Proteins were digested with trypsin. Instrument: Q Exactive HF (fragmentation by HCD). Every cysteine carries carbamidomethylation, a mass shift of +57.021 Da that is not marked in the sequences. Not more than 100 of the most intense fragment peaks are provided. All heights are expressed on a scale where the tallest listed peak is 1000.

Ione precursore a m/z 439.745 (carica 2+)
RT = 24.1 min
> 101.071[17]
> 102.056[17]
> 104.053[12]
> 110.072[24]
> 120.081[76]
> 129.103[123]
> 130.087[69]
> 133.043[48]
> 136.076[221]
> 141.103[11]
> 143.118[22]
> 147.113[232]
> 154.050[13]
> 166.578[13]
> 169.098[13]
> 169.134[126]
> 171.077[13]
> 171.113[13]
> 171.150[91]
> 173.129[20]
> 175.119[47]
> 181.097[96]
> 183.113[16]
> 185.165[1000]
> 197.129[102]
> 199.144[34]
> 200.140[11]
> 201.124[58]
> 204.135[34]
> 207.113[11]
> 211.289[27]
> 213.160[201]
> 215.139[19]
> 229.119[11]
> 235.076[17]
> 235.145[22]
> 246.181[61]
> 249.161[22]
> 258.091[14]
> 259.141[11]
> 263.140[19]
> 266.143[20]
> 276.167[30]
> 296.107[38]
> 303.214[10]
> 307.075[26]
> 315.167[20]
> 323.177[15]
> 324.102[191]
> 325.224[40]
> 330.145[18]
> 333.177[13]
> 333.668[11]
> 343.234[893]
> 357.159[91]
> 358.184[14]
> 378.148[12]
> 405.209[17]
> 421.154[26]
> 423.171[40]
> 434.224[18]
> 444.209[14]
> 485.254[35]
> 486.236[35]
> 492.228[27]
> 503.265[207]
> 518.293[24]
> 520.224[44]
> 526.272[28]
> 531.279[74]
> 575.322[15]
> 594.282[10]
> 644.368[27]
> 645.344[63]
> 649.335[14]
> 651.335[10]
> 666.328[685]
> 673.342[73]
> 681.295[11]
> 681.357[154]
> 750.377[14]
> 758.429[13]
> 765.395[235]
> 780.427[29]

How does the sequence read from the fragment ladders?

Converting the precursor at m/z 439.745 (2+) to neutral mass gives 877.475 Da.

y ladder, starting at 19.018 for water plus a proton, read from the C-terminus:
y1 147.113: +128.095 = K
y2 246.181: +99.068 = V
y3 343.234: +97.053 = P
y4 503.265: +160.031 = C(+57.02)
y5 666.328: +163.063 = Y
y6 765.395: +99.067 = V
Intact peptide (MH+) less the final y ion: 113.09 = L/I

The sequence assigned to this spectrum is LVYCPVK, and its computed mass is 877.473 Da. Note that the steps do not separate L from I.

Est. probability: 0.99
Peak assignments: 129.103 y1-H2O+, 130.087 y1-NH3+, 133.043 C(cam) immonium, 136.076 Y immonium, 147.113 y1+, 169.134 internal PV-CO, 185.165 a2+, 197.129 internal PV, 213.160 b2+, 235.145 internal VY-CO, 246.181 y2+, 258.091 internal CP, 263.140 internal VY, 296.107 internal YC-CO, 324.102 internal YC, 325.224 y3-H2O+, 333.668 y5++, 343.234 y3+, 357.159 internal CPV, 421.154 internal YCP, 423.171 internal VYC, 485.254 y4-H2O+, 486.236 y4-NH3+, 503.265 y4+, 520.224 internal VYCP, 666.328 y5+, 765.395 y6+